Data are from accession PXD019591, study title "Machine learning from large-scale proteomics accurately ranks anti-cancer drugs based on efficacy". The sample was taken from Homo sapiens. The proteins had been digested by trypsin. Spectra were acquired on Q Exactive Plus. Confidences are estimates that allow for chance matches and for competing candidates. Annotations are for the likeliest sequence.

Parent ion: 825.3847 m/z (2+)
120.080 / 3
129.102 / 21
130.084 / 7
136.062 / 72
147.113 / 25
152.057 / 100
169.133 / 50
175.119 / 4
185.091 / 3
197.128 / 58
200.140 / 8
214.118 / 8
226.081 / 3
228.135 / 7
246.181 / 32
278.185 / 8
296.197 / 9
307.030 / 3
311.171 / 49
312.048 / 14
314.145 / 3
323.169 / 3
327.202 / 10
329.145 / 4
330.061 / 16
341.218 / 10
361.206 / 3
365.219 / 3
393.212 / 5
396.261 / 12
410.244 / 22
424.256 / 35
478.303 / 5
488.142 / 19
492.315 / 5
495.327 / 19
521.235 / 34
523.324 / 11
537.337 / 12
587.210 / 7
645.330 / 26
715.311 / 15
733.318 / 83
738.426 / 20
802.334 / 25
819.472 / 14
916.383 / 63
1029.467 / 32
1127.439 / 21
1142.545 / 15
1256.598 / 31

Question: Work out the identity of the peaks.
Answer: 129.10: y1-H2O | 130.08: y1-NH3 | 147.11: y1 | 169.13: a2 | 197.13: b2 | 200.14: internal NL-CO | 214.12: internal VN | 228.14: internal NL | 246.18: y2 | 278.19: b3-H2O | 296.20: b3 | 311.17: internal PVN | 327.20: internal VNL | 341.22: internal NLL | 361.21: y3 | 393.21: b4-NH3 | 410.24: b4 | 424.26: internal PVNL | 488.14: internal PDC(+57.02)D | 495.33: a5 | 521.24: y4 | 523.32: b5 | 537.34: internal PVNLL | 587.21: internal PDC(+57.02)DV | 715.31: y6-H2O | 733.32: y6 | 802.33: y7-H3PO4 | 819.47: b8-H3PO4 | 916.38: y8-H3PO4 | 1029.47: y9-H3PO4 | 1127.44: y9 | 1142.55: y10-H3PO4 | 1256.60: y11-H3PO4

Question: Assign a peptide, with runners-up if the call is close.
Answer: VPVNLLNS(+79.97)PDC(+57.02)DVK, 0.99

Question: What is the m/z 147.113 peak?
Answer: m/z 147.113, ion y1, the last residue (K), charge 1+.

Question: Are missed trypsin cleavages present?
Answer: It has none.

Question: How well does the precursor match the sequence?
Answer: Error in ppm: +1.0 (calculated m/z 825.3839).